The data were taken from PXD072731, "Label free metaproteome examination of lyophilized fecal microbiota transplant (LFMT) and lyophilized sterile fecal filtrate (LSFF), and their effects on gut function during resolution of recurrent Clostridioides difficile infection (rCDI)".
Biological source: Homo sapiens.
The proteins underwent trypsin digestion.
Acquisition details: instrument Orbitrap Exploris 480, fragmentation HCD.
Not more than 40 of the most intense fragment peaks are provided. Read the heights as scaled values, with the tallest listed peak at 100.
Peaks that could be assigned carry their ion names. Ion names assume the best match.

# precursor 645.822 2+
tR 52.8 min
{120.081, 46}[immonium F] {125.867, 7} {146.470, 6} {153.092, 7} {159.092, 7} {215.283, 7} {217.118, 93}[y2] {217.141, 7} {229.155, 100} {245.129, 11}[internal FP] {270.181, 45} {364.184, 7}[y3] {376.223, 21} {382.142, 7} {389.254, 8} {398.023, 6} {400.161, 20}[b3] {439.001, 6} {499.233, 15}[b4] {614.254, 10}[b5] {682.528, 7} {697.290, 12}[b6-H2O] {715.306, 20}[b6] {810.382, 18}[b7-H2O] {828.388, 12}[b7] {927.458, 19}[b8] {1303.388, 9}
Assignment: DFHVDTIVFPT
Chance of being right: 99%
Other candidates: none
Mods: none
Cleavages seen: 7 of 10
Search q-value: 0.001
From protein: Pantetheinase (VNN1, O95497)
Residues: 226-236
Order not fixed by the main ion series: D1-H3, P10-T11